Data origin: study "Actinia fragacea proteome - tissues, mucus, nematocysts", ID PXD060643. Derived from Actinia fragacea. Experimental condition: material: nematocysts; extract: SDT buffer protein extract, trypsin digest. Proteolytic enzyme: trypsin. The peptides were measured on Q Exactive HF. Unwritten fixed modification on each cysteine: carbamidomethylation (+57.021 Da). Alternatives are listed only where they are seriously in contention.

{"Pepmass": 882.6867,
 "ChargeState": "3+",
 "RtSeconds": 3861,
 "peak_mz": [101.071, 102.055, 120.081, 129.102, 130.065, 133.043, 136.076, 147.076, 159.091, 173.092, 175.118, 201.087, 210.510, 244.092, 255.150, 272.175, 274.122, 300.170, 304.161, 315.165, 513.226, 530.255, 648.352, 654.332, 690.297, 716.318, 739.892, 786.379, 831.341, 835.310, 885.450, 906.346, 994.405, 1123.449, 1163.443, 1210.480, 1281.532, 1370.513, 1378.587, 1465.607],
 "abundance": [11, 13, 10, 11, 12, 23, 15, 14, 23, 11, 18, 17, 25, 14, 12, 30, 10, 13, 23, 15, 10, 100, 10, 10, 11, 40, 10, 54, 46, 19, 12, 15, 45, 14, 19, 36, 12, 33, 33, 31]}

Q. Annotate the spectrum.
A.
175.118 y1 +R
304.161 y2 +E
530.255 y4 +PE
716.318 y6 +GE
831.341 y7 +D
994.405 y8 +Y
1123.449 y9 +E
1210.480 y10 +S
1370.513 y11 +C
835.310 b7
906.346 b8 +A
1163.443 b10 +EQ
513.226 y4-NH3
133.043 a1
173.092 internal AE-CO
201.087 internal AE
274.122 internal LC
101.071 imm. Q
102.055 imm. E
136.076 imm. Y

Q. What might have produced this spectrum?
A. CTSLEEDAEQLCSEYDGEPEER
Certainty: near certain, 99%
Also possible: n/a

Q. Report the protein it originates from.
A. Spectrin beta chain (LOC116290061, A0A6P8HCV3, Actinia tenebrosa), residues 1055 to 1076.

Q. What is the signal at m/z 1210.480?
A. The signal at m/z 1210.480 is annotated y10: the last 10 residues (SEYDGEPEER), charge 1+.